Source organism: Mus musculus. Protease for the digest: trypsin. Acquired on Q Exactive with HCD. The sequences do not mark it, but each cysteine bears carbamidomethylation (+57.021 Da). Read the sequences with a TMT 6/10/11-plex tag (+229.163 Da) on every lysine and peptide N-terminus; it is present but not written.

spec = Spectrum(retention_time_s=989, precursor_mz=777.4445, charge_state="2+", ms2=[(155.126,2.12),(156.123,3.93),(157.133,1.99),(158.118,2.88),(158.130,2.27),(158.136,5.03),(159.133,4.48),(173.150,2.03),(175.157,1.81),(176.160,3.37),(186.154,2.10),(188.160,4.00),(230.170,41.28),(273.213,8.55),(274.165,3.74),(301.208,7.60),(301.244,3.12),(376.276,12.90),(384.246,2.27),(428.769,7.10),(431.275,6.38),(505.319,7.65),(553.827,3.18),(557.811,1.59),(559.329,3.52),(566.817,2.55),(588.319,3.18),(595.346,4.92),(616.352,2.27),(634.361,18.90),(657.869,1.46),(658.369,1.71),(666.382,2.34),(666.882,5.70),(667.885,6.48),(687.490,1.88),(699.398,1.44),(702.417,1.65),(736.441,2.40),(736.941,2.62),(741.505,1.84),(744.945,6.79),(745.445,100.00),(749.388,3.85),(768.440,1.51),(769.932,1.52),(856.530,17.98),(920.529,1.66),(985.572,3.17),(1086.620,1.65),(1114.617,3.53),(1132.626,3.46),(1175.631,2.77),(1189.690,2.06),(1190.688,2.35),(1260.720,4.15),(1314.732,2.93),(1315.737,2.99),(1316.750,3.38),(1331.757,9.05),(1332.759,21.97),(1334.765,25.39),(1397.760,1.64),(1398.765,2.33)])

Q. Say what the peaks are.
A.
y1 +K 376.28
y2 +E 505.32
y3 +E 634.36
y4 +D 749.39
y5(2+) +K 553.83
b1 +A 301.21
b4 +M(+15.99)KD 920.53
y3-18 616.35
y6-64 1189.69
b2-64 384.25
b3-64 741.51
b4-64 856.53
b5-64 985.57
b6-64 1114.62
a1 273.21
prec-64(2+) 745.45
prec-18(2+) 768.44
tag ion 230.17
y6-64+i 1190.69

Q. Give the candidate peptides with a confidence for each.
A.
#1 AM(+15.99)KDEEK 99%

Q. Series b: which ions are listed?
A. b1 and b4.

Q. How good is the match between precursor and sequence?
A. Calculated m/z: 777.4442; error: +0.3 ppm.

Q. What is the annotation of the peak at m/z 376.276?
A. For m/z 376.276, the assignment is y1: the last residue (K), charge 1+.